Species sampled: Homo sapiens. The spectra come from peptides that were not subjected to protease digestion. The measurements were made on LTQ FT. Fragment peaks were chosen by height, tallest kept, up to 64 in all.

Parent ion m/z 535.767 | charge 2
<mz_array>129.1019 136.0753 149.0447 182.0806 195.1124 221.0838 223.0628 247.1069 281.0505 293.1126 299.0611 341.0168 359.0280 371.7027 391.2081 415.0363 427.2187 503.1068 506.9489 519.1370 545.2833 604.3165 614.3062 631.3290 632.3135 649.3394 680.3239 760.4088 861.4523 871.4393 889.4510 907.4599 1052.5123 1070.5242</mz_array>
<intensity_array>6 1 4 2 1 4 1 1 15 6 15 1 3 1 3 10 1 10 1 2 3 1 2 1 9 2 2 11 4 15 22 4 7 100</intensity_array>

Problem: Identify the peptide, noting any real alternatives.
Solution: RSFPGSKEY (prob. 0.99)

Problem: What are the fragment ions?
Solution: 136.0753 (imm(Y)) | 182.0806 (y1) | 293.1126 (y2-H2O) | 371.7027 (b7-H2O 2+) | 391.2081 (b3) | 545.2833 (b5) | 604.3165 (a6) | 614.3062 (b6-H2O) | 632.3135 (b6) | 680.3239 (y6) | 760.4088 (b7) | 861.4523 (a8) | 871.4393 (b8-H2O) | 889.4510 (b8) | 1070.5242 (p)

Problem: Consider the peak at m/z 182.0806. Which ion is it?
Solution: m/z 182.0806 = y1; the last residue (Y), charge 1+.

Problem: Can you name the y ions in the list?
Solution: y1 and y6.

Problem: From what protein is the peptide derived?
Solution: Protocadherin Fat 1 (FAT1, Q14517), residues 307 to 315.